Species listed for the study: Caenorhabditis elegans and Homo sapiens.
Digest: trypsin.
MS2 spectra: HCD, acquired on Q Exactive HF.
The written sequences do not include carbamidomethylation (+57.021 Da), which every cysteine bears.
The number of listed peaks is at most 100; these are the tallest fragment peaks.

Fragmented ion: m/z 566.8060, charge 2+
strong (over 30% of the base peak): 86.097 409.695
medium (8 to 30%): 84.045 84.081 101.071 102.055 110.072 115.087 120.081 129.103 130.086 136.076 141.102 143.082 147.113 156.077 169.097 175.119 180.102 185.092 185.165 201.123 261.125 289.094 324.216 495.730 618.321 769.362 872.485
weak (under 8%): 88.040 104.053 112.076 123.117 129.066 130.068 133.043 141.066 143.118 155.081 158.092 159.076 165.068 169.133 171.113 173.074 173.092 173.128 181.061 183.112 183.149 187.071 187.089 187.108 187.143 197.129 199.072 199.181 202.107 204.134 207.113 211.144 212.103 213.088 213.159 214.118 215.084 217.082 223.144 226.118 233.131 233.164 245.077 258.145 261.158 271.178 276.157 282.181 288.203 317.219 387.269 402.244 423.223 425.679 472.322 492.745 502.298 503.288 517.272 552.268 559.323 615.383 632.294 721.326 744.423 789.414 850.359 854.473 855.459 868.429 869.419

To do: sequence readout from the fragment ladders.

Taking the precursor at m/z 566.8060 with its charge of 2+, we get a neutral mass of 1131.597 Da.

y ladder (C-terminus first), start = water + proton (19.018):
y1 175.119: +156.101 = R
y2 288.203: +113.084 = L/I
y3 387.269: +99.066 = V
y4 502.298: +115.029 = D
y5 615.383: +113.085 = L/I
y6 744.423: +129.040 = E
y7 872.485: +128.062 = Q
Beyond the last y ion, up to the whole peptide (MH+): 260.12 = possibly L/I + M(+15.99), or P + Y

What the steps support is [260.12 Da]QELDVLR; they leave the rest open. I and L are not distinguished.

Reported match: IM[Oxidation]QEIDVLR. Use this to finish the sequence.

- IM[Oxidation]: calculated 260.119, observed 260.12
Calculated mass 1131.596 Da; observed 1131.597 Da.

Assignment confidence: confident
Ion assignments: y1 (175.12), y2 (288.20), y3 (387.27), y4 (502.30), y5 (615.38), y6 (744.42), y7 (872.49), b2 (261.13), y1-NH3 (158.09), y2-NH3 (271.18), y7-H2O (854.47), y7-NH3 (855.46), b2-CH4SO (197.13), a2 (233.13), E-H2O immonium (84.05), L/I immonium (86.10), D immonium (88.04), Q immonium (101.07), E immonium (102.06), M immonium (104.05)
Looks chimeric with: ADLGACQLVHDDNLR (3+, m/z 566.27): b2 (187.07), y3 (402.24), y4 (517.27), y6 (769.36), y7 (868.43)